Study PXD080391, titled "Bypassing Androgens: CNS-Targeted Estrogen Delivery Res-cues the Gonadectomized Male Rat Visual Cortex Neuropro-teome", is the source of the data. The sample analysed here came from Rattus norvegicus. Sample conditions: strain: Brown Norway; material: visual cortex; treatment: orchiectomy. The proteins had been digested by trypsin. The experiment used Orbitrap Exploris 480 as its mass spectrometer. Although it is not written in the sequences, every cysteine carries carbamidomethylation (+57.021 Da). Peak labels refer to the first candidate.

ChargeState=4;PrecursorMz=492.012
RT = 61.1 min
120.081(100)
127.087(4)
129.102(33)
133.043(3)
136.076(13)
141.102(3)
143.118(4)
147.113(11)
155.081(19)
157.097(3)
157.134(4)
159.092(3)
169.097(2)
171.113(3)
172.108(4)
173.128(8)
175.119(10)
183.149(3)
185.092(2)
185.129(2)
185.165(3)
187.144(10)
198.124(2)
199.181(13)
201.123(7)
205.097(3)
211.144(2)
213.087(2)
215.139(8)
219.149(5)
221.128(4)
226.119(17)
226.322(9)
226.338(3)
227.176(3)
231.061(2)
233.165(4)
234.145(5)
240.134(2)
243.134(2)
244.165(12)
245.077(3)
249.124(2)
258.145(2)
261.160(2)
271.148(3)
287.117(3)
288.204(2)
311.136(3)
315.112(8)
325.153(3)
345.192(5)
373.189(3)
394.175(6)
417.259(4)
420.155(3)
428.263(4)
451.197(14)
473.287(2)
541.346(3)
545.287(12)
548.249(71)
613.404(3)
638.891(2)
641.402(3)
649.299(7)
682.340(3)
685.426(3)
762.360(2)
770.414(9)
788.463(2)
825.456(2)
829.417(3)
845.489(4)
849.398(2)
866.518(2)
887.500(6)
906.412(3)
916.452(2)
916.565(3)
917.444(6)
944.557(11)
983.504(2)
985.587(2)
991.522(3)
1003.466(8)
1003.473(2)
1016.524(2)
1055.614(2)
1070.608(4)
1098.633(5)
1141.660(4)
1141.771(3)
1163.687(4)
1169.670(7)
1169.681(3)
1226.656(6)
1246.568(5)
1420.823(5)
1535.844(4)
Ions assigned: 120.081 [imm F]; 127.087 [int PG-CO]; 129.102 [y1-H2O]; 133.043 [imm C(cam)]; 147.113 [y1]; 155.081 [int PG]; 157.097 [int GV]; 205.097 [int FG]; 221.128 [int FT-CO]; 226.119 [b2-H2O]; 233.165 [int LF-CO]; 234.145 [y2]; 249.124 [int FT]; 261.160 [int LF]; 315.112 [int PGC]; 325.153 [y6 2+]; 373.189 [int PGAF]; 394.175 [y3]; 451.197 [y4]; 548.249 [y5]; 613.404 [a6]; 641.402 [b6]; 649.299 [y6]; 788.463 [b7]; 845.489 [b8]; 849.398 [y8-H2O]; 906.412 [y9-H2O]; 916.565 [a9]; 944.557 [b9]; 1003.466 [y10-H2O]; 1098.633 [b11]; 1169.670 [b12]
Possible sequences:
1. DKKGVLFGVPGAFTPGCSK: very strong
Modifications: only the fixed ones | Formula: C89H141N23O25S | Calculated mass: 1964.0190 Da | Explained intensity: 57% | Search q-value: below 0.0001 | Taxon: Rattus norvegicus | Measured neutral mass: 1964.019 Da | Stretches of unproven order: D1-L6, P10-G11